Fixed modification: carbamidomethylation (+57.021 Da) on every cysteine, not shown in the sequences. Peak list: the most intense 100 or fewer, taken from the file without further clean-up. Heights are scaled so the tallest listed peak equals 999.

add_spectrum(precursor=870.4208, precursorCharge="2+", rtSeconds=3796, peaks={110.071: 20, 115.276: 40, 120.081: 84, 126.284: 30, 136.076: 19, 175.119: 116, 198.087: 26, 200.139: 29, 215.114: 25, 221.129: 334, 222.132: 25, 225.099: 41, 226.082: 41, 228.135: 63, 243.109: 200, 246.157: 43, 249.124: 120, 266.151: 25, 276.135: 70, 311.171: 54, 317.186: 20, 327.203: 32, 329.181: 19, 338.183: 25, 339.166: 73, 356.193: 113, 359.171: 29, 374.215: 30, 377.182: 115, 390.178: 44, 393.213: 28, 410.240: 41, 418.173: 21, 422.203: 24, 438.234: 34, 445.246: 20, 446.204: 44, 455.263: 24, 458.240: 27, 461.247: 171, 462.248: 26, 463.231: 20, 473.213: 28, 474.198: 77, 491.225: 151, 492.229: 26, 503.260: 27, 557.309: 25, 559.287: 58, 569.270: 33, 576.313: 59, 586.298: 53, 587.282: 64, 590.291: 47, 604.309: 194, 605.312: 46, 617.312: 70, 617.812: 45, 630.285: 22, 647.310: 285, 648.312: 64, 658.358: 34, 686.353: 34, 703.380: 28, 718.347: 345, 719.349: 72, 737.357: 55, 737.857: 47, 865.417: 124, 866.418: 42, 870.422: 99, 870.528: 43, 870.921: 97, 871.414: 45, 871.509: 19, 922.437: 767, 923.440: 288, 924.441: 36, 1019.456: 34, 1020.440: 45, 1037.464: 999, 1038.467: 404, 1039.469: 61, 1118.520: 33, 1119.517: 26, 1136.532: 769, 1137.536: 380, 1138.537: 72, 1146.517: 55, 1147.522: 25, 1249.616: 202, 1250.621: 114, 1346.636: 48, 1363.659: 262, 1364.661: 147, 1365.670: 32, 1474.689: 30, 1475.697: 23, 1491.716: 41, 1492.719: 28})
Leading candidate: TFQNLVN[Deamidated]GFAGESQAR, 0.99
Molecular formula: C75H114N22O26; Monoisotopic mass: 1738.8275 Da; Precursor error: -0.2 ppm; Share of listed intensity explained: 88%; Residues whose order the peaks leave open: T1-F2
Annotation: y1 at 175.119, y2 at 246.157, y3 at 374.215, y4 at 461.247, y5 at 590.291, y6 at 647.310, y7 at 718.347, y8 at 865.417, y9 at 922.437, y10 at 1037.464, y11 at 1136.532, y12 at 1249.616, y13 at 1363.659, y14 at 1491.716, b2 at 249.124, b3 at 377.182, b4 at 491.225, b5 at 604.309, b6 at 703.380, y6-NH3 at 630.285, y10-H2O at 1019.456, y10-NH3 at 1020.440, y11-H2O at 1118.520, y13-NH3 at 1346.636, y14-NH3 at 1474.689, y14-H2O(2+) at 737.357, b3-H2O at 359.171, b4-H2O at 473.213, b4-NH3 at 474.198, b5-H2O at 586.298, b5-NH3 at 587.282, b6-NH3 at 686.353, a2 at 221.129, a4 at 463.231, a5 at 576.313, parent(2+) at 870.422, internal NL-CO at 200.139, internal QN-CO at 215.114, internal NL at 228.135, internal QN at 243.109, internal FQ at 276.135, internal NLV at 327.203, internal QNL at 356.193, internal FQN at 390.178, internal QNLV at 455.263, internal FQNL at 503.260, Imm-F at 120.081, a2 M+1 at 222.132, y4 M+1 at 462.248, b4 M+1 at 492.229, b5 M+1 at 605.312, y6 M+1 at 648.312, y7 M+1 at 719.349, y14-H2O(2+) M+1 at 737.857, y8 M+1 at 866.418, parent(2+) M+1 at 870.921, y9 M+1 at 923.440, y9 M+2 at 924.441, y10 M+1 at 1038.467, y10 M+2 at 1039.469, y11-H2O M+1 at 1119.517, y11 M+1 at 1137.536, y11 M+2 at 1138.537, y12 M+1 at 1250.621, y13 M+1 at 1364.661, y13 M+2 at 1365.670, y14-NH3 M+1 at 1475.697, y14 M+1 at 1492.719

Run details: Digestion: trypsin. Precursors were fragmented using HCD; instrument: Orbitrap Exploris 480.